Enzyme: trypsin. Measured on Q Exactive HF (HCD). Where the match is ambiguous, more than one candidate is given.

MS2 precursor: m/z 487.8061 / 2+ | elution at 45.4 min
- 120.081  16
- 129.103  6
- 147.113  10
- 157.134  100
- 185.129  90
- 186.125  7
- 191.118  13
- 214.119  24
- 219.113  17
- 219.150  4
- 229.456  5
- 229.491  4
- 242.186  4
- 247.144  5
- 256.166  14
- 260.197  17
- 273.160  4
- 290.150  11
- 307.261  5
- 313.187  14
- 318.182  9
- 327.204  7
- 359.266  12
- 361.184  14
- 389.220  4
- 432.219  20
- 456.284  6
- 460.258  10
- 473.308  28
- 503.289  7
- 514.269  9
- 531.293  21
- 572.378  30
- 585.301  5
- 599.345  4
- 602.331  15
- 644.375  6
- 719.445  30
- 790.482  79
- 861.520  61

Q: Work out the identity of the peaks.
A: y1 at 147.113, y2 at 260.197, y3 at 359.266, y4 at 473.308, y5 at 572.378, y6 at 719.445, y7 at 790.482, y8 at 861.520, b2 at 185.129, b3 at 256.166, y1-H2O at 129.103, y2-H2O at 242.186, y4-NH3 at 456.284, a2 at 157.134, VN-CO internal at 186.125, AF-CO internal at 191.118, VN internal at 214.119, AF internal at 219.113, FV-CO internal at 219.150, FV internal at 247.144, AAF internal at 290.150, VNV internal at 313.187, AFV internal at 318.182, NVL internal at 327.204, FVN internal at 361.184, AAFV internal at 389.220, FVNV internal at 460.258, Imm-F at 120.081

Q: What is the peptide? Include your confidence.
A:
* IAAFVNVLK (prob. 0.99)